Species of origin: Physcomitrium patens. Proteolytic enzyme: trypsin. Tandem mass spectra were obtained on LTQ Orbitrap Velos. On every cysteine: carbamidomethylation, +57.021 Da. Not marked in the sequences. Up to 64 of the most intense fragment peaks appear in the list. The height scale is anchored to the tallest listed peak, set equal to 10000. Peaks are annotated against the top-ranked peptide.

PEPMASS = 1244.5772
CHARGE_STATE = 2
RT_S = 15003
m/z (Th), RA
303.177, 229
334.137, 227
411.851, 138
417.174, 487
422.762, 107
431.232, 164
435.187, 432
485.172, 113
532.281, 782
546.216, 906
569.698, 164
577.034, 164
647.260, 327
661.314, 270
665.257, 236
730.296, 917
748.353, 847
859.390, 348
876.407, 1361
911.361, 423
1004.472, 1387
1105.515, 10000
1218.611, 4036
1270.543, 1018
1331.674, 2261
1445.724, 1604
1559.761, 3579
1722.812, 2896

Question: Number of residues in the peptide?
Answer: The peptide has 21 residues.

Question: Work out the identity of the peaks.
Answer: 1105.515 [y9] | 1218.611 [y10] | 1559.761 [y13] | 1722.812 [y14] | 1331.674 [y11] | 1445.724 [y12] | 1004.472 [y8] | 876.407 [y7] | 1270.543 [b11] | 546.216 [b5-H2O] | 748.353 [y6] | 532.281 [y4] | 417.174 [b4-H2O] | 435.187 [b4] | 911.361 [b8-H2O] | 859.390 [y7-NH3] | 647.260 [b6-H2O] | 661.314 [y5] | 303.177 [y2] | 334.137 [b3] | 431.232 [y3]

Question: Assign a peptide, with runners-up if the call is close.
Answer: (ac)-SGFTETTYNNLITQQSETQQR, near certain